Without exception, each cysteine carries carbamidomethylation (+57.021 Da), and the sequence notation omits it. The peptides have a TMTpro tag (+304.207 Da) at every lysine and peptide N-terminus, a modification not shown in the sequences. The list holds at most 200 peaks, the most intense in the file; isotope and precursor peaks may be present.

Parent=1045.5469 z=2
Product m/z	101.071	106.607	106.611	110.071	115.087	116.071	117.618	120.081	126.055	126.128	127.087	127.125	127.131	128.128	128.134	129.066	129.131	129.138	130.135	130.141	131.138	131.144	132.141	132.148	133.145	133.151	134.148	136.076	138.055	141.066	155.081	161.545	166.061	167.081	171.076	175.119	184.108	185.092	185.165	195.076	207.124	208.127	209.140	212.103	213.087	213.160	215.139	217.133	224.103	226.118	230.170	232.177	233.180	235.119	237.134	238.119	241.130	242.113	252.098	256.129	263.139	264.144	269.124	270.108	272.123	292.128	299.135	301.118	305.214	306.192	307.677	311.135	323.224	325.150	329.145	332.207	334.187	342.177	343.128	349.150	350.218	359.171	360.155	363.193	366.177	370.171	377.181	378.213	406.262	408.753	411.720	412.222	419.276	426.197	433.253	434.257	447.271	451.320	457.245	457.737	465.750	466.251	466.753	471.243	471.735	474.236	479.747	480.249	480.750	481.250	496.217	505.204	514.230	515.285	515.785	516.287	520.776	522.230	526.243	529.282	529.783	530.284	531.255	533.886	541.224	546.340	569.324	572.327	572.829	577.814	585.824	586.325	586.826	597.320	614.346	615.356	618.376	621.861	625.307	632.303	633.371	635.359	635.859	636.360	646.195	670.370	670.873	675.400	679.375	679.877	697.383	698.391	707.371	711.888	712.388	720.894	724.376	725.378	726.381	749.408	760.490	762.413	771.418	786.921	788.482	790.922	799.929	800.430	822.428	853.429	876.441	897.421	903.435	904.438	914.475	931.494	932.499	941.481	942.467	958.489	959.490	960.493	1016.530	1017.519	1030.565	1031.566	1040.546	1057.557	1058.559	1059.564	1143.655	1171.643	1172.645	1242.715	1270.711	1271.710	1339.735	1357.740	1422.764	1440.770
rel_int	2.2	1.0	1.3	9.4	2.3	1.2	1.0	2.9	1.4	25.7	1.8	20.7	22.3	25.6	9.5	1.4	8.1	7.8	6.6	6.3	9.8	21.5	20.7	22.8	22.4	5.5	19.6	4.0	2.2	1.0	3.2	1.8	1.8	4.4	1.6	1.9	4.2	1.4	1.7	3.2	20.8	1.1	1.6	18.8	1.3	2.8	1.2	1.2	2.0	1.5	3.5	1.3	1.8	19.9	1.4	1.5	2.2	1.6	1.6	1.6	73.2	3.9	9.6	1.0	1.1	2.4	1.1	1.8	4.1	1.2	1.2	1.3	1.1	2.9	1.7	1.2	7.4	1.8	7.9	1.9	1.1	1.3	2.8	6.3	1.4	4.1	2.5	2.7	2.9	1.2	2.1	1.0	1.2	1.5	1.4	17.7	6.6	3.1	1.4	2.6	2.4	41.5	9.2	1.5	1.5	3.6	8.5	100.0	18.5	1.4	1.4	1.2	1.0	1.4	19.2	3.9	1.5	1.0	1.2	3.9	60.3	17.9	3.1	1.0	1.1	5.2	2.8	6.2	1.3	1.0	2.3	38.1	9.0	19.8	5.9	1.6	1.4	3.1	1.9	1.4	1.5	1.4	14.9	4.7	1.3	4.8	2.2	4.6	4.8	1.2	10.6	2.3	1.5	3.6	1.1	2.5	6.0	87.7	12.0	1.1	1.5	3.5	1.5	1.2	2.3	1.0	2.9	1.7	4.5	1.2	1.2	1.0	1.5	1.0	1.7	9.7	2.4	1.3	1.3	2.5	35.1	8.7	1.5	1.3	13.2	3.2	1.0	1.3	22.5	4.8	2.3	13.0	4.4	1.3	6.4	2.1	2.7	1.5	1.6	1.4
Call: EYQPHVIVSTTGPNPF [99%]
Formula: C90[13C]7H145N21[15N]2O28
Precursor error: -0.6 ppm
Intensity explained: 62%
Bonds covered: 14 of 15
Protein: Alpha-adducin (ADD1, P35611)
Protein positions: 549-564
Taxon: Homo sapiens
Measured neutral mass: 2089.079 Da
Termini: one end was not made by the enzyme
Residues whose order the peaks leave open: P15-F16
Fragment ions:
725.378 b3
263.139 y2
959.490 b5
126.128 reporter
128.128 reporter
132.148 reporter
1058.559 b6
133.145 reporter
127.131 reporter
131.144 reporter
207.124 internal PH-CO
127.125 reporter
132.141 reporter
235.119 internal PH
597.320 b2
134.148 reporter
212.103 internal PN
434.257 b1
635.859 b8++
1030.565 a6
1171.643 b7
726.381 b3 13C
697.383 a3
131.138 reporter
931.494 a5
269.124 internal GPN
128.134 reporter
110.071 immonium H
960.493 b5 13C
129.131 reporter
129.138 reporter
334.187 internal PHV
447.271 internal PHVI
130.135 reporter
1270.711 b8
130.141 reporter
133.151 reporter
546.340 internal PHVIV
679.375 b9++
1059.564 b6 13C
670.370 b9-H2O++
636.360 b8++ 13C
822.428 b4
1172.645 b7 13C
184.108 internal PN-CO
370.171 internal TGPN
305.214 cleaved tag
136.076 immonium Y
264.144 y2 13C
474.236 y4
1031.566 a6 13C
155.081 internal GP
531.255 y5
120.081 immonium F
799.929 b12-H2O++
406.262 a1
569.324 a2
360.155 y3-NH3
213.160 internal VI
1339.735 b9-H2O
720.894 b10-H2O++
377.181 y3
932.499 a5 13C
292.128 internal YQ
698.391 a3 13C
1143.655 a7
670.873 b9-H2O++ 13C
101.071 immonium Q
1271.710 b8 13C
127.087 internal GP-CO
800.430 b12-H2O++ 13C
914.475 b14++
185.165 internal VI-CO
256.129 internal TGP
209.140 internal HV-CO
633.371 internal PHVIVS
1357.740 b9
707.371 b3-H2O
238.119 internal TGP-H2O
771.418 b11-H2O++
226.118 internal QP
237.134 internal HV
632.303 y6
366.177 internal GPNP
1440.770 b10-H2O
942.467 b5-NH3
941.481 b5-H2O
359.171 y3-H2O
1242.715 a8
526.243 internal YQPH
679.877 b9++ 13C
208.127 internal PH-CO 13C
350.218 internal HVI
514.230 y5-NH3
1040.546 b6-H2O

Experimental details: Species: Homo sapiens. The peptides result from digestion with trypsin. MS2 spectra: HCD, acquired on Q Exactive.